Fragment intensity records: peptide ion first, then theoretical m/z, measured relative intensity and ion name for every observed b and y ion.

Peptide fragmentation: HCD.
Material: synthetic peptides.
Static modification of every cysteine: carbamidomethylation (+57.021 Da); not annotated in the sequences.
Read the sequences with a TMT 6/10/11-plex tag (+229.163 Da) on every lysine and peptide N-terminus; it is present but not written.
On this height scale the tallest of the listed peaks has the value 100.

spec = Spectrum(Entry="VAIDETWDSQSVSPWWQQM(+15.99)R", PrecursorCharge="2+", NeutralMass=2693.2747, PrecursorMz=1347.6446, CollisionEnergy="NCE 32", mz=[175.119,322.154,329.239,400.276,450.213,513.360,578.271,628.387,757.429,764.351,858.477,950.430,1044.556,1047.483,1134.515,1159.583,1233.583,1246.615,1320.615,1374.674,1461.706,1535.706,1560.774,1647.806], ab=[17,3,58,64,6,41,9,100,38,8,30,3,11,14,14,48,3,6,5,8,6,5,6,6], ann=["y1","y2","b1","b2","y3","b3","y4","b4","b5","y5","b6","y6","b7","y7","y8","b8","y9","b9","y10","b10","b11","y12","b12","b13"])

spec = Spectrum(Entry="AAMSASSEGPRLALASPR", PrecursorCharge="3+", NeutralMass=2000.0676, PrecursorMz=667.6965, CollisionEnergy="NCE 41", mz=[175.119,272.172,301.207,359.204,372.244,430.241,490.804,503.285,519.314,543.325,583.836,590.317,614.362,627.352,637.822,661.354,670.868,694.364,706.386,727.446,729.882,748.386,749.902,786.424,815.422,821.943,850.941,865.459,913.985,964.461,1021.482], ab=[59,29,48,13,43,21,11,65,100,22,4,38,42,4,13,31,4,4,4,36,17,24,9,20,9,19,20,17,10,13,5], ann=["y1","y2","b1","y3","b2","y4","y9(2+)","b3","y10(2+)","y5","y11(2+)","b4","y6","y12(2+)","b11(2+)","b5","y13(2+)","b12(2+)","y14(2+)","y7","b13(2+)","b6","y15(2+)","b14(2+)","y16(2+)","b15(2+)","y17(2+)","b16(2+)","b17(2+)","b8","b9"])

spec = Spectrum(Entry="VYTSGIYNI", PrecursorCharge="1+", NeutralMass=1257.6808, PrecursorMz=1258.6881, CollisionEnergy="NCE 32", mz=[246.145,329.239,492.302,593.350,680.382,737.403,850.487,930.457,1013.551,1127.593], ab=[3,71,58,46,37,100,77,1,32,22], ann=["y2","b1","b2","b3","b4","b5","b6","y8","b7","b8"])

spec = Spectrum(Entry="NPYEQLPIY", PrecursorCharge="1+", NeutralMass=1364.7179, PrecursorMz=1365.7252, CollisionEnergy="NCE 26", mz=[344.213,392.218,604.329,733.372,861.430,974.514,1022.519,1071.567,1184.651], ab=[6,1,3,12,35,100,6,3,14], ann=["b1","y3","b3","b4","b5","b6","y8","b7","b8"])

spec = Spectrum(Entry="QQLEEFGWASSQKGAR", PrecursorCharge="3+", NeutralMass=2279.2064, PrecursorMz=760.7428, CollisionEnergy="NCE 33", mz=[120.081,175.119,303.178,330.721,358.229,394.751,438.267,481.783,486.287,517.301,599.371,610.341,638.852,712.386,728.414,776.907,788.494,841.428,857.457,875.526,897.970,962.000,1004.525,1018.036,1033.595,1053.555,1061.547,1247.626,1276.696], ab=[22,38,9,8,52,7,9,15,34,15,29,18,21,70,59,36,11,19,55,9,30,39,19,15,24,37,100,8,9], ann=["imm(F)","y1","y3","y4(2+)","b1","y5(2+)","y6(2+)","y7(2+)","b2","y8(2+)","b3","y9(2+)","y10(2+)","y11(2+)","b4","y12(2+)","y5","y13(2+)","b5","y6","y14(2+)","y15(2+)","b6","b14(2+)","y8","b15(2+)","b7","b8","y10"])